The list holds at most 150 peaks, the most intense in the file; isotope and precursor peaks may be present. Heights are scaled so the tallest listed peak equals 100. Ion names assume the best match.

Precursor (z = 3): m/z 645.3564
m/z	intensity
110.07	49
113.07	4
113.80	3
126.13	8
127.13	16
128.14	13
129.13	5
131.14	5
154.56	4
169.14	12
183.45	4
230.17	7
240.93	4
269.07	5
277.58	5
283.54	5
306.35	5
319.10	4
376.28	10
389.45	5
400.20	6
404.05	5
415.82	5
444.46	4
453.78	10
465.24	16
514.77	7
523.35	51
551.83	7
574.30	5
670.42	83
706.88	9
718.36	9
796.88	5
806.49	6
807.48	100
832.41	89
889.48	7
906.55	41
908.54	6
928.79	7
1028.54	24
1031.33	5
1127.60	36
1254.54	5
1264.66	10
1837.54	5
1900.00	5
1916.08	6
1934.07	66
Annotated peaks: H immonium 110.07 | reporter ion 126.13 | reporter ion 127.13 | reporter ion 128.14 | reporter ion 129.13 | reporter ion 131.14 | tag ion 230.17 | y8²⁺ 453.78 | y6 670.42 | y7 807.48 | y8 906.55 | b7 1028.54 | b8 1127.60 | b9 1264.66 | p 1934.07
Top hit: [TMT6plex]-VDQDQNVVHPQLLSL (tentative)

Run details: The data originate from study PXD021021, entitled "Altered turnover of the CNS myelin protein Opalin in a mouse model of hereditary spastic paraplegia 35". The specimen is from Mus musculus. Enzymatic digestion was performed using trypsin. Instrument | LTQ Orbitrap Velos. These are deconvoluted peaks, so an ion of higher charge, the precursor included, can appear at its 1+ m/z.